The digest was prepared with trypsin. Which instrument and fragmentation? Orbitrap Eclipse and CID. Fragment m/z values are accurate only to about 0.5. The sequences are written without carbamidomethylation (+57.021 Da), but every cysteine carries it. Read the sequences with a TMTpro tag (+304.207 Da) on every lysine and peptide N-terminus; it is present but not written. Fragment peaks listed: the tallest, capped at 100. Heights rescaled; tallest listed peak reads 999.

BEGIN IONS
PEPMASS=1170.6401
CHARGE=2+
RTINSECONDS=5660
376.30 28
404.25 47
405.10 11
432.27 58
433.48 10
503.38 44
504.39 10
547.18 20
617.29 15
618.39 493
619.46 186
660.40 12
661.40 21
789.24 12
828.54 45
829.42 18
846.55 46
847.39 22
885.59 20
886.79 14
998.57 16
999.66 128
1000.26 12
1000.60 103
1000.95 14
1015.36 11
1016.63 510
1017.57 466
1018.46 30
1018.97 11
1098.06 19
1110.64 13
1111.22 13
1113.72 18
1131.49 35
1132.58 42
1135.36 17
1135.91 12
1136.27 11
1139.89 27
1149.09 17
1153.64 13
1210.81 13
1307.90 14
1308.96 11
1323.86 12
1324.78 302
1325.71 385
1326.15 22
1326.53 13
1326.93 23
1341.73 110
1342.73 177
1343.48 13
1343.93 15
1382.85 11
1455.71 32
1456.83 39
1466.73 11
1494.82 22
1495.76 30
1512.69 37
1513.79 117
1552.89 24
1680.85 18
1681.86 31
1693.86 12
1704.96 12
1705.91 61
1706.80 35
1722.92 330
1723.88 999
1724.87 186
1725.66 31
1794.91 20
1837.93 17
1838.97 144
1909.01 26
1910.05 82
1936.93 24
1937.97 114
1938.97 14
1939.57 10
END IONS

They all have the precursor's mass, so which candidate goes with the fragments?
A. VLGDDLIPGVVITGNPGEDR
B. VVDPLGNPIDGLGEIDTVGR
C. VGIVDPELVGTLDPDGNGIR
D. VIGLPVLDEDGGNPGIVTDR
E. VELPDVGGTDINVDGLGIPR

Answer: B
Matched fragment ions of the b and y series: 4 for A, 23 for B, 6 for C, 5 for D and 3 for E.

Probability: 0.99
Explained peaks: a1 at 376.30; b1 at 404.25; b1+i at 405.10; y4 at 432.27; b2 at 503.38; b2+i at 504.39; y5 at 547.18; b3 at 618.39; b3+i at 619.46; y6 at 660.40; b5 at 828.54; y8 at 846.55; y8+i at 847.39; b6 at 885.59; b6+i at 886.79; b7 at 999.66; y10 at 1016.63; y11 at 1131.49; b10 at 1324.78; y13 at 1341.73; y14 at 1455.71; y15-NH3 at 1495.76; y15 at 1512.69; y17-NH3 at 1705.91; y17-NH3+i at 1706.80; y17 at 1722.92; b16 at 1909.01; y19 at 1936.93